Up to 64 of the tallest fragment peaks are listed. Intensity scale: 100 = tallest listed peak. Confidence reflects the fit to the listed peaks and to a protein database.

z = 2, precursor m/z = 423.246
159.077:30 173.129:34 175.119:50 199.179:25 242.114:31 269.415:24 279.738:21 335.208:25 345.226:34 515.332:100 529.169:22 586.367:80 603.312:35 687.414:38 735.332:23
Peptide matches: {"ASTAGIAVR": "almost certain, 99%"}
PTMs: none | Chemical formula: C35H64N12O12 | Monoisotopic mass: 844.4767 Da | Cleavages seen: 5 of 8 | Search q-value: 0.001 | Source protein: Programmed cell death protein 4-like (LOC107778399, A0A1S3YQ08) | Position in protein: 60-68 | Neutral mass: 844.477 Da | Residues whose order the peaks leave open: A1-S2, G5-I6, A7-V8
Fragment annotation: y5 (515.33), y6 (586.37), y1 (175.12), y7 (687.41), y3 (345.23), b3-H2O (242.11), b2 (159.08), y7-H2O²⁺ (335.21)

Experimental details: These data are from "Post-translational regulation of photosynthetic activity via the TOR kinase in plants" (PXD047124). Sample species: Nicotiana benthamiana. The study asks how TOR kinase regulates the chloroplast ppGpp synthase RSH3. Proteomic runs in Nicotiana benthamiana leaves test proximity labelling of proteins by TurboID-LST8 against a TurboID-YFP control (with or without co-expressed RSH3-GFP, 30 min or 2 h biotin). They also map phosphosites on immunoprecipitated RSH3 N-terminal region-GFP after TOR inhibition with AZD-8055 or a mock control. Experimental condition: material: leaf; treatment: biotin labelling; extract: streptavidin enrichment of biotinylated proteins. Cleaved with trypsin. MS/MS on Q Exactive, fragmentation by HCD.